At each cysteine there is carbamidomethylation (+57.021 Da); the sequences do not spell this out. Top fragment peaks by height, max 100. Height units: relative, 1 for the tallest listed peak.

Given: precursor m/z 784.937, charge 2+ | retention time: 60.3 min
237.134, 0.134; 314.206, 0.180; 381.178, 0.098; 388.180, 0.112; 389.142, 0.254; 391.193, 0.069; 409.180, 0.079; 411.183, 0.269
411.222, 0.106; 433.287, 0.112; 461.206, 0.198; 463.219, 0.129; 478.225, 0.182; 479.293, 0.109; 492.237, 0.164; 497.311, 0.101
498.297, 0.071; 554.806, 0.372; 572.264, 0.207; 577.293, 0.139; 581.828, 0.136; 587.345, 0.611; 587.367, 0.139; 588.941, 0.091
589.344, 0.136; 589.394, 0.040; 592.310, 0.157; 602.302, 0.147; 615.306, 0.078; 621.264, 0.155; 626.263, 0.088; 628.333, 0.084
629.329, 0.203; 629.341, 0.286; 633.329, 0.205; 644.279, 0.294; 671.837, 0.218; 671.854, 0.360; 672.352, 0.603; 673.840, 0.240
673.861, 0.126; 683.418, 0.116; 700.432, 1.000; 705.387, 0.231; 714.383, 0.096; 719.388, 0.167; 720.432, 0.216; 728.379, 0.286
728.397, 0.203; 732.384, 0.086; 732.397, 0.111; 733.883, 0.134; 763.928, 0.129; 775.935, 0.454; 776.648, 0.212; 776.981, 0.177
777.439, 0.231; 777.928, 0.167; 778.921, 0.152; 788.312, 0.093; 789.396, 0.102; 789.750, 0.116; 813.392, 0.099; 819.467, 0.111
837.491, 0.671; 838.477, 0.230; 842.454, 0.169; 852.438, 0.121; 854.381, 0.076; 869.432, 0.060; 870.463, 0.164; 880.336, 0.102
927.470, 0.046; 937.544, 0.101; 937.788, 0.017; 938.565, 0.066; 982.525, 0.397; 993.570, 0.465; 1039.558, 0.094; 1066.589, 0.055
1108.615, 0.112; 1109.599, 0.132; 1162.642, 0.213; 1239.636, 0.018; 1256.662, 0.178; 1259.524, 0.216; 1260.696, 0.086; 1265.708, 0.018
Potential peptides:
* LLSFDGVHLGIIER	near certain
Share of listed intensity explained: 39%
Bond coverage: 11 of 13
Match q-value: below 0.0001
Observed mass: 1567.859 Da
Identified fragments:
ion	m/z
y6	700.432
y7	837.491
y5	587.345
y9	993.570
p-H2O++	775.935
b9	982.525
y10++	554.806
y12++	671.854
b6	633.329
y13++	728.397
b3	314.206
y13-H2O++	719.388
internal LSFD	463.219
y6-NH3	683.418
y10	1108.615
b7	732.397
y7-H2O	819.467
b7-H2O	714.383
b10	1039.558
y11++	628.333
internal DGVH	409.180
b6-H2O	615.306
b8	869.432
b12	1265.708

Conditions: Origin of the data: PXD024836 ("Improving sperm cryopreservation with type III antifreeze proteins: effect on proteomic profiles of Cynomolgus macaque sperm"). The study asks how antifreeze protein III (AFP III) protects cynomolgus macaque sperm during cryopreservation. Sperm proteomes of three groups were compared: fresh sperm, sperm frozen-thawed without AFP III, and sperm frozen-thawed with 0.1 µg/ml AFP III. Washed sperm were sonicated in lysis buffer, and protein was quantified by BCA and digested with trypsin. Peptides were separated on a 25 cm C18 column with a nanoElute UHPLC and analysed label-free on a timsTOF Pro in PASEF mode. Sample details: organism: Macaca fascicularis; material: sperm. Digestion was done with trypsin. Which instrument? timsTOF Pro.